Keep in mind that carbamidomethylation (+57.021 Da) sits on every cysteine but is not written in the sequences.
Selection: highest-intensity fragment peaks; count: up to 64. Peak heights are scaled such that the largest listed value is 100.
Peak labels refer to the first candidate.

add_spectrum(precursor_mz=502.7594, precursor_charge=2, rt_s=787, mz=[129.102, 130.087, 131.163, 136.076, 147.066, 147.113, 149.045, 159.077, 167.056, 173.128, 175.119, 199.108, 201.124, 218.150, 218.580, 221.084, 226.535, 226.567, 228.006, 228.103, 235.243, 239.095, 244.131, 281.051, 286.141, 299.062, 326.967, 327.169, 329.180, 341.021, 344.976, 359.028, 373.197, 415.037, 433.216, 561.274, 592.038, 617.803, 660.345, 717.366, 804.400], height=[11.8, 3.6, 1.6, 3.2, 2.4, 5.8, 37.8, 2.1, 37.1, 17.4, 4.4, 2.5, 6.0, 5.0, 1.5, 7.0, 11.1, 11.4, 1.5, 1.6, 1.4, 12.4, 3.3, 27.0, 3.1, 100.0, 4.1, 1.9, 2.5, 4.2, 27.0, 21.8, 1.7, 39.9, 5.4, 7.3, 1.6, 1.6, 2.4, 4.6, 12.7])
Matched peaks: y1 +R (175.119) | y5 (433.216) | y6 +Q (561.274) | y7 +V (660.345) | y8 +G (717.366) | y9 +S (804.400) | b2 +SL (201.124) | b4-H2O (327.169) | a2 (173.128)
Putative peptide: SLSGVQSGGGR (confidence 90%)
Modified residues: none
Elemental formula: C39H69N15O16
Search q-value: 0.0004
Neutral mass: 1003.504 Da

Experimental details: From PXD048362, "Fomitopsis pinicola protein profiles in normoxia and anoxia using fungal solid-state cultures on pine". The sample analysed here came from Fomitopsis pinicola. Digested with trypsin. Instrument | Orbitrap Exploris 480.